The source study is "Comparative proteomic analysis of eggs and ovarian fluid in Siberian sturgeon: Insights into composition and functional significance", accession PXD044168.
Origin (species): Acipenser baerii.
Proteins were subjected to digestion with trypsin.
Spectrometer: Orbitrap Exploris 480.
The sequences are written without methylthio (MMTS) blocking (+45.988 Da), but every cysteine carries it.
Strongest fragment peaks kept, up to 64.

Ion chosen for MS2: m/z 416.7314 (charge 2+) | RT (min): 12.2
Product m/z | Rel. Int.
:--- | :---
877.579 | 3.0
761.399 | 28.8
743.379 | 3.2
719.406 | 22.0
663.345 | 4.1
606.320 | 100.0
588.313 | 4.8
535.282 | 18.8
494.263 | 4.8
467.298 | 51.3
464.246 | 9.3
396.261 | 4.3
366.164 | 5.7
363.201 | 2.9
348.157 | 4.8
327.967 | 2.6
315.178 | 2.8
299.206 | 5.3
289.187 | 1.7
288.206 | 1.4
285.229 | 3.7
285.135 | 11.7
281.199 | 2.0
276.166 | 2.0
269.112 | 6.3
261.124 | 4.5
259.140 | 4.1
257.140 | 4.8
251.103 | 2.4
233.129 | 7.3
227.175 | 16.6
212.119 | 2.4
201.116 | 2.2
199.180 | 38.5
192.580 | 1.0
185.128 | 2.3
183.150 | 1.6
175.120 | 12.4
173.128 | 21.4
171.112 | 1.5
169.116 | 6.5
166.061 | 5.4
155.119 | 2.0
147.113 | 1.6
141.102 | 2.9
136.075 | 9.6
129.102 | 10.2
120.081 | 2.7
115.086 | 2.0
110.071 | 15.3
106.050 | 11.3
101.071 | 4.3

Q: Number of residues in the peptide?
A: The peptide has 8 residues.

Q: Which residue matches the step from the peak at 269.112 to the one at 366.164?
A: Gap: 97.052 | Match: proline (P) | Residue mass: 97.053

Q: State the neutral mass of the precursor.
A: The calculation (m/z − 1.00728) × 2 returns 831.448 Da.

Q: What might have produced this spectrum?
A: KAVPAPYS
Chance of being right: 98%

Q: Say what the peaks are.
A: 106.05 = y1+, 269.11 = y2+, 366.16 = y3+, 299.21 = b3+, 396.26 = b4+, 467.30 = b5+, 251.10 = y2-H2O+, 348.16 = y3-H2O+, 281.20 = b3-H2O+, 136.08 = imm. Y

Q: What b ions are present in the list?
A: b3, b4 and b5.

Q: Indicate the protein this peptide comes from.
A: Zona pellucida AX (ZPAX, A0A1S6PDB2, Acipenser ruthenus), residues 589 to 596.

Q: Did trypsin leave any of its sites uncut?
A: 1 missed: after K1.

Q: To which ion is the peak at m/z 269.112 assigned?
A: The annotation at m/z 269.112 is y2+, which stands for the last 2 residues (YS), charge 1+.